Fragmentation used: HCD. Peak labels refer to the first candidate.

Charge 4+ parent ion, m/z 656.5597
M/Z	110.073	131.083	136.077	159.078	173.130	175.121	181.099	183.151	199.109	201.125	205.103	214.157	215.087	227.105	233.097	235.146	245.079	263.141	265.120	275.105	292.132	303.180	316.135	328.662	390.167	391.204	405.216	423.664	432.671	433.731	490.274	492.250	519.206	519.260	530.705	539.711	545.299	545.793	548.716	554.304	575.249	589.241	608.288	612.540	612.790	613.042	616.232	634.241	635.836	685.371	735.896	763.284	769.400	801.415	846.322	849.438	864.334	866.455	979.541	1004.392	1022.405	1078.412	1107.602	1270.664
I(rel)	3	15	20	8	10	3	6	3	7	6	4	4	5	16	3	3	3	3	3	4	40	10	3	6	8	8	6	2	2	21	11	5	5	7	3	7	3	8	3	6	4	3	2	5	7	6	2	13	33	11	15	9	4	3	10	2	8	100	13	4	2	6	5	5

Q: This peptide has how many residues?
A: The peptide is 22 residues long.

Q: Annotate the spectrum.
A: y1 (175.12), y2 (303.18), y4 (519.26), y5 2+ (328.66), y6 (769.40), y7 (866.46), y7 2+ (433.73), y8 (979.54), y8 2+ (490.27), y9 (1107.60), y9 2+ (554.30), y10 (1270.66), y10 2+ (635.84), y11 2+ (685.37), y12 2+ (735.90), y13 2+ (801.42), b2 (159.08), b9 (1022.41), y9-H2O 2+ (545.30), y9-NH3 2+ (545.79), b9-H2O (1004.39), a2 (131.08), int(TV-CO) (173.13), int(PE-CO) (199.11), int(TV) (201.13), int(TM-CO) (205.10), int(TM-H2O) (215.09), int(PE) (227.11), int(TM) (233.10), int(VY-CO) (235.15), int(ED) (245.08), int(VY) (263.14), int(YQ) (292.13), int(PEY) (390.17), int(VYQ) (391.20), int(YQI) (405.22), int(TVYQ) (492.25), int(PEYED) (634.24), int(PEYEDE) (763.28), imm(H) (110.07), imm(Y) (136.08)

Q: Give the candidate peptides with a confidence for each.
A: SAPEYEDETMTVYQIPIHSEQR
Conf.: very strong

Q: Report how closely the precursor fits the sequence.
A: Using the theoretical m/z of 656.5550, one obtains an error of +7.2 ppm.